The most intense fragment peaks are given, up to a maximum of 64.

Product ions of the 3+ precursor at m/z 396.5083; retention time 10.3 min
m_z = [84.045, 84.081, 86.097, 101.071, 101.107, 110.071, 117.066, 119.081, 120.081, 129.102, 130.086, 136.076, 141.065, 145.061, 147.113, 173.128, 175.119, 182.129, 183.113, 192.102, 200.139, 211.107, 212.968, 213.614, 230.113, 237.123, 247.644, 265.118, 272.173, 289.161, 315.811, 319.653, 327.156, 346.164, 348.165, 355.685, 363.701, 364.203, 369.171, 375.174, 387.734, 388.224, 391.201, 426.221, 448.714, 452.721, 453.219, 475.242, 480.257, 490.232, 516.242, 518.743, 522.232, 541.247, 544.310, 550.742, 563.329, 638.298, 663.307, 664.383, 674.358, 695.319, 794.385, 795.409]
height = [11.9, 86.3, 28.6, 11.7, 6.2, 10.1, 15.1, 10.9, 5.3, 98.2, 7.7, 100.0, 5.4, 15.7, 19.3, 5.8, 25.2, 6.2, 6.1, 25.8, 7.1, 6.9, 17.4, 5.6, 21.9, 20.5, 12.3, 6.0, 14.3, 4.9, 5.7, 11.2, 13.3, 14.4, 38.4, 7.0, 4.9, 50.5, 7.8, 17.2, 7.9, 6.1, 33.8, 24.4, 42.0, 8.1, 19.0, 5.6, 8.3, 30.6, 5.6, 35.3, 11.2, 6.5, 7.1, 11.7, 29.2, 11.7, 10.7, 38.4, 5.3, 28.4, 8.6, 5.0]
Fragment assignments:
* 175.119 = y1
* 247.644 = y3 2+
* 355.685 = y5 2+
* 391.201 = y6 2+
* 448.714 = y7 2+
* 522.232 = y8 2+
* 550.742 = y9 2+
* 145.061 = b2
* 490.232 = y8-CH4SO 2+
* 518.743 = y9-CH4SO 2+
* 117.066 = a2
* 375.174 = precursor-CH4SO 3+
* 136.076 = imm(Y)
Sequence: SGM[Oxidation]DATDRYR
ID confidence: very strong, 99%
Close rivals: none close
Molecular formula: C46H74N16O19S; Calculated monoisotopic mass: 1186.5037 Da; Precursor error: -0.5 ppm; Bond coverage: 7 of 9; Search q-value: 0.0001; Protein: Sulfatase N-terminal domain-containing protein (LOC516494, A0ABI0NMJ8); Residues: 105-114; Organism: Bos taurus; Order not shown by the fragments: T6-D7, R8-Y9
Another precursor seems to contribute: YTQVGPDHNR (3+, m/z 396.19): b2 265.118, y2 289.161, y3 426.221, y4 541.247, y5 638.298, y6 695.319, y7 794.385

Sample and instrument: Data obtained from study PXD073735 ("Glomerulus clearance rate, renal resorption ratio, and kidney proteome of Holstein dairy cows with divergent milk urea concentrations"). Sample species: Bos taurus. Sample details: strain: German Holstein; material: kidney cortex and medulla; medium: total mixed ration, 15% crude protein. Proteins were subjected to digestion with trypsin. Data acquired on Q Exactive HF.